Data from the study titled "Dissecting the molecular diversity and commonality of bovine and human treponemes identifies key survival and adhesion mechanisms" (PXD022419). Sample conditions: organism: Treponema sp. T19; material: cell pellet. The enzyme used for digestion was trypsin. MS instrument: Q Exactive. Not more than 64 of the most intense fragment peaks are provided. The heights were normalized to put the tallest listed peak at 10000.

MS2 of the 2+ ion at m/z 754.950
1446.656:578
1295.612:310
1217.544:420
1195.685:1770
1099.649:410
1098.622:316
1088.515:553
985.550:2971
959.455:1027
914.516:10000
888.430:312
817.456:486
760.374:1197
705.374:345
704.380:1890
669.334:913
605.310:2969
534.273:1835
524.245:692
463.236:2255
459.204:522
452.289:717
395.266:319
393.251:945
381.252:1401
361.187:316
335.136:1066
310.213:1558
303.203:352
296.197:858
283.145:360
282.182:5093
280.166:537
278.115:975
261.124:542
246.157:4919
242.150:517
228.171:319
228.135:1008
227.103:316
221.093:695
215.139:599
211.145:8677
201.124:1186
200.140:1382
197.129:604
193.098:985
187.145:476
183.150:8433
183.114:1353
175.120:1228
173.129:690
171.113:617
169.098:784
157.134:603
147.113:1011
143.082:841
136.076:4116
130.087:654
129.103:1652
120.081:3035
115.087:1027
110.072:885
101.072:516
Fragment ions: y1 +K (147.113), y3 +GV (303.203), y4 +C(+57.02) (463.236), y5 +A (534.273), y6 +A (605.310), y7 +V (704.380), y8 +I (817.456), y9 +P (914.516), y10 +A (985.550), y12 +PL (1195.685), b2 +LS (201.124), y1-H2O (129.103), y1-NH3 (130.087), y2-H2O (228.171), b2-H2O (183.114), b3-H2O (296.197), b4-H2O (393.251), a2 (173.129), int. VAA (242.150), int. PLA (282.182), int. PIV (310.213), int. APIV (381.252), int. LPLA (395.266), int. PIVAA (452.289)
Likeliest peptide: LSLPLAPIVAAC(+57.02)GVK - confident, 99%
Modifications: carbamidomethylation on C12
Monoisotopic mass: 1507.8796 Da
Matched intensity: 45%
Bond coverage: 11 of 14
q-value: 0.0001
Residues whose order the peaks leave open: L1-S2, P4-L5, G13-V14